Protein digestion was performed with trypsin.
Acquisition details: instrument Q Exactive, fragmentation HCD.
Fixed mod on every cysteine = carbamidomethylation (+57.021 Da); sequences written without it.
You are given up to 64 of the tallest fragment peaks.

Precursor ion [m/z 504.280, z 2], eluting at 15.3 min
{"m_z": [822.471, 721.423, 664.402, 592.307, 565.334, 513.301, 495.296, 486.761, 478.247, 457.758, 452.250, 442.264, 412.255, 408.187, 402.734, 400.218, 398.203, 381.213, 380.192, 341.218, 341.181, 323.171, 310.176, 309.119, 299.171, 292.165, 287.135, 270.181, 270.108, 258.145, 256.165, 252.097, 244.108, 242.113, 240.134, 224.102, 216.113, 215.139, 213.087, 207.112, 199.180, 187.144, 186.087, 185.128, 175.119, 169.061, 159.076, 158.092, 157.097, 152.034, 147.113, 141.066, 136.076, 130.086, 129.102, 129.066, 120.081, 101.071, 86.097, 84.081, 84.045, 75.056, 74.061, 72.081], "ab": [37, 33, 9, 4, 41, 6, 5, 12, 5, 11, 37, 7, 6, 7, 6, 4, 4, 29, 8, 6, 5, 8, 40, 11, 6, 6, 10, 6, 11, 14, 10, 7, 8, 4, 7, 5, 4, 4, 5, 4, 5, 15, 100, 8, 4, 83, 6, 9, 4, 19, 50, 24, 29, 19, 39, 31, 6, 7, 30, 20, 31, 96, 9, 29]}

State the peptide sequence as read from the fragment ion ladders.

The precursor ion at m/z 504.280 carries charge 2+, so its neutral mass is 1006.545 Da.

The y ladder begins at 19.018 (water plus a proton) and is read from the C-terminus:
y1 147.113: +128.095 = K
y2 310.176: +163.063 = Y
y3 381.213: +71.037 = A
y4 452.250: +71.037 = A
y5 565.334: +113.084 = L/I
y6 664.402: +99.068 = V
y7 721.423: +57.021 = G
y8 822.471: +101.048 = T
Step from the final y ion to the whole peptide (MH+): 185.08 = a mass that would fit A + N, or G + Q

Reading the b ions from the N-terminus, with a proton (1.007) as the start:
b2 186.087: +185.080 = a mass that would fit A + N, or G + Q
b3 287.135: +101.048 = T

These steps get as far as [185.080 Da]TGVLAAYK, leaving the gaps open. Each L may be isoleucine.

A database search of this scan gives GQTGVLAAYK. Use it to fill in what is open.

GQ accounts for the 185.080 gap (calc. 185.080).
Calculated mass 1006.545 Da; observed 1006.545 Da.

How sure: secure
Assigned peaks: {"b2": 186.087, "b2-NH3": 169.061, "y1": 147.113, "y5": 565.334, "y2": 310.176, "y1-H2O": 129.102, "y4": 452.250, "y8": 822.471, "y7": 721.423, "immonium Q-NH3": 84.045, "immonium L/I": 86.097, "immonium Y": 136.076, "immonium V": 72.081, "y3": 381.213, "internal TG-H2O": 141.066, "immonium K-NH3": 84.081, "y1-NH3": 130.086, "internal TGV": 258.145, "b3-NH3": 270.108, "b3": 287.135, "internal LAA": 256.165, "immonium T": 74.061, "a2": 158.092, "y6": 664.402, "internal LA": 185.128, "immonium Q": 101.071, "internal TGV-H2O": 240.134, "y8-H2O(2+)": 402.734, "internal GVL": 270.181, "y2-H2O": 292.165, "internal GVLA": 341.218, "internal TG": 159.076, "internal GV": 157.097}